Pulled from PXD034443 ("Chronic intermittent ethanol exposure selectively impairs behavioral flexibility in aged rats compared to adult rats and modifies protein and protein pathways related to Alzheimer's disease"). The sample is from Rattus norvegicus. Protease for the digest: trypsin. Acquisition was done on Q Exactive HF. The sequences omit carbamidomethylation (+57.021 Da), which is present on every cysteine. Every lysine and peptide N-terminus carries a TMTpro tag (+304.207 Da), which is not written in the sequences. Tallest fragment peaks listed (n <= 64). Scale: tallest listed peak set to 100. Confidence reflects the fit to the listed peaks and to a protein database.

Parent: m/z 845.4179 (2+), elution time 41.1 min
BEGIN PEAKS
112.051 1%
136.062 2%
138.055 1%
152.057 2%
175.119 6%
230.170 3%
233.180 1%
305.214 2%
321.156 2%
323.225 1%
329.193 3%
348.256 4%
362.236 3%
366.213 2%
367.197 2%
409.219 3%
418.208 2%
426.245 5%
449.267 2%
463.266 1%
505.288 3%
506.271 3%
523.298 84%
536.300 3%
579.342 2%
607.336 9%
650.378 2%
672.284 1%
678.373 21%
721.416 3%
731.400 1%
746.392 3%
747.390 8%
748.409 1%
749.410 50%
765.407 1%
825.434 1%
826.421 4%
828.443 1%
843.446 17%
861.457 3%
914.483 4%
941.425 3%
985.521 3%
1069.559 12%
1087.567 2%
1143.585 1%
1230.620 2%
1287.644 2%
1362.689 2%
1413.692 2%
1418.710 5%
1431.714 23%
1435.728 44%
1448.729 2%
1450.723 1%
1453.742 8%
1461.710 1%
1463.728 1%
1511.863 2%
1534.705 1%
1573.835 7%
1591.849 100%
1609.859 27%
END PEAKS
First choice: GSSAAAPPGS(ph)PPPGR
How sure: confident, 99%
Mods: phosphorylation on S10
Formula: C63[13C]7H114N19[15N]2O25P
Matched intensity: 47%
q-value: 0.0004
Taxon: Rattus norvegicus
Measured neutral mass: 1688.821 Da
Stretches of unproven order: P7-S10, P13-G14
Peak identities: 175.119 is y1, 305.214 is intact tag, 329.193 is y3, 362.236 is b1, 409.219 is y4-NH3, 426.245 is y4, 449.267 is b2, 506.271 is y5-NH3, 523.298 is y5, 536.300 is b3, 579.342 is a4, 607.336 is b4, 650.378 is a5, 672.284 is y6-H2O, 678.373 is b5, 721.416 is a6, 731.400 is b6-H2O, 746.392 is y8-H3PO4, 749.410 is b6, 843.446 is y9-H3PO4, 914.483 is y10-H3PO4, 941.425 is y9, 985.521 is y11-H3PO4, 1069.559 is b10-H3PO4, 1143.585 is y13-H3PO4, 1230.620 is y14-H3PO4